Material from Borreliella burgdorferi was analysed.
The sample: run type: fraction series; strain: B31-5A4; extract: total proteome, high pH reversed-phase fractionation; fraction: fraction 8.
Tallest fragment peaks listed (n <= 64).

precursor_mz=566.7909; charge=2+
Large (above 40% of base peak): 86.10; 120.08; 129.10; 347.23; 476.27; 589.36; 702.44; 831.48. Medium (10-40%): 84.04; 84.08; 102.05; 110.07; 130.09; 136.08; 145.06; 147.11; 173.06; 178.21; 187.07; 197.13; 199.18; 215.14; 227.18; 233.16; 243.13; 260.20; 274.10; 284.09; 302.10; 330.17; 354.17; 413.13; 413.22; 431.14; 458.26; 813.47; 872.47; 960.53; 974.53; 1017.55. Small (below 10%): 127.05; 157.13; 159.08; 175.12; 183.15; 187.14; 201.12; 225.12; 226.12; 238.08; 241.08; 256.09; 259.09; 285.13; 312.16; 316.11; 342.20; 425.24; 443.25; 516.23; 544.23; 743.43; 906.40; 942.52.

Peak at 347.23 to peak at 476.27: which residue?
It works out to 129.04, which fits glutamate (E) (residue mass 129.04).

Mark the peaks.
147.11 (y1) | 260.20 (y2) | 347.23 (y3) | 476.27 (y4) | 589.36 (y5) | 702.44 (y6) | 831.48 (y7) | 960.53 (y8) | 1017.55 (y9) | 173.06 (b2) | 302.10 (b3) | 431.14 (b4) | 544.23 (b5) | 129.10 (y1-H2O) | 130.09 (y1-NH3) | 458.26 (y4-H2O) | 813.47 (y7-H2O) | 942.52 (y8-H2O) | 284.09 (b3-H2O) | 413.13 (b4-H2O) | 145.06 (a2) | 274.10 (a3) | 516.23 (a5) | 159.08 (int(GE-CO)) | 187.07 (int(GE)) | 199.18 (int(IL-CO)) | 201.12 (int(SL)) | 215.14 (int(EI-CO)) | 225.12 (int(EI-H2O)) | 227.18 (int(IL)) | 241.08 (int(EE-H2O)) | 243.13 (int(EI)) | 259.09 (int(EE)) | 312.16 (int(LES-H2O)) | 316.11 (int(GEE)) | 330.17 (int(LES)) | 443.25 (int(ILES)) | 84.04 (imm. E-H2O) | 84.08 (imm. K-NH3) | 86.10 (imm. L/I) | 102.05 (imm. E)

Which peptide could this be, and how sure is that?
N[+0.9840]GEEILESLK (very strong)

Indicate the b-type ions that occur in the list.
b2, b3, b4 and b5.